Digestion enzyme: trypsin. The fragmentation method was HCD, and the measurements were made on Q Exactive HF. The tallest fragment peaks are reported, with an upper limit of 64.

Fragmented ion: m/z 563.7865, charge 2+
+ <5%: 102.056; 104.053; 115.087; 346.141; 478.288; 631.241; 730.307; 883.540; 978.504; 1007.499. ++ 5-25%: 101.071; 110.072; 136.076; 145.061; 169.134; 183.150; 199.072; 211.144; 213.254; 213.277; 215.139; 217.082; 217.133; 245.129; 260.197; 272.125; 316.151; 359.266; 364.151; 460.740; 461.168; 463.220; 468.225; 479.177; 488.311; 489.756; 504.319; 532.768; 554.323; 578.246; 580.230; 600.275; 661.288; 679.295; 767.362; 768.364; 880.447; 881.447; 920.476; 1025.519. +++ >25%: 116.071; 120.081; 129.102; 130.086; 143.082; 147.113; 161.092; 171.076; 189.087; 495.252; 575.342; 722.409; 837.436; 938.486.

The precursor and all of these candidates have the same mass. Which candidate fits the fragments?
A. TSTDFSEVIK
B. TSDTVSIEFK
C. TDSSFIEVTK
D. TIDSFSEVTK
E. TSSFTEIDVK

A, which is TSTDFSEVIK. Matched b and y ions stand at 10 for A, 5 for B, 3 for C, 3 for D and 4 for E.

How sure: 99%
Fragment assignments: 161.092 = a2 | 938.486 = y8 | 189.087 = b2 | 722.409 = y6 | 837.436 = y7 | 147.113 = y1 | 575.342 = y5 | 120.081 = immonium F | 129.102 = y1-H2O | 130.086 = y1-NH3 | 171.076 = b2-H2O | 1025.519 = y9 | 260.197 = y2 | 217.082 = internal-TD | 359.266 = y3 | 460.740 = y8-H2O²⁺ | 316.151 = internal-SEV | 364.151 = internal-TDF | 272.125 = b3-H2O | 463.220 = internal-FSEV | 488.311 = y4 | 479.177 = internal-DFSE | 199.072 = internal-TD-H2O | 920.476 = y8-H2O | 346.141 = internal-TDF-H2O | 102.056 = immonium E | 1007.499 = y9-H2O